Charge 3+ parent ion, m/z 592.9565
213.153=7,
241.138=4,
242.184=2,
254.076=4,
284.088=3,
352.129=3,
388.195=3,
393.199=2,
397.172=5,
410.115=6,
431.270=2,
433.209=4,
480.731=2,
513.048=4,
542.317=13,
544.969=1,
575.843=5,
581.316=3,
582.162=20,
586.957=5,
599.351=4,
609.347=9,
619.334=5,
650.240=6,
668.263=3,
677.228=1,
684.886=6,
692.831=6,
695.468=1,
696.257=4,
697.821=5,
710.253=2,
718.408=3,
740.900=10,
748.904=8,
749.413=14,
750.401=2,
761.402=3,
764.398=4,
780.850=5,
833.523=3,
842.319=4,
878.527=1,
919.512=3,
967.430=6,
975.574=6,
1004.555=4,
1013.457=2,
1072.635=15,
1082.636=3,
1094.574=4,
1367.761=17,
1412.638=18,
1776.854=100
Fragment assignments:
m/z 1776.85: precursor
m/z 582.16: b5
m/z 1412.64: b12
m/z 1367.76: y12
m/z 609.35: y5
m/z 748.90: y13^2+
m/z 410.12: b3
m/z 586.96: precursor-18^3+
m/z 697.82: b12-18^2+
m/z 433.21: GDIF internal
m/z 842.32: b7
m/z 1082.64: y9
m/z 431.27: IFGL internal
m/z 878.53: y7
m/z 677.23: b6-18
ID: C[+39.9949]HEGDIFGLRPFFAK
Confidence: moderate

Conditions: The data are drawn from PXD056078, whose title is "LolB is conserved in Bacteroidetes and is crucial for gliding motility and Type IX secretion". Species sampled: Flavobacterium johnsoniae. Proteins were digested with trypsin. Analysis was carried out on timsTOF Pro.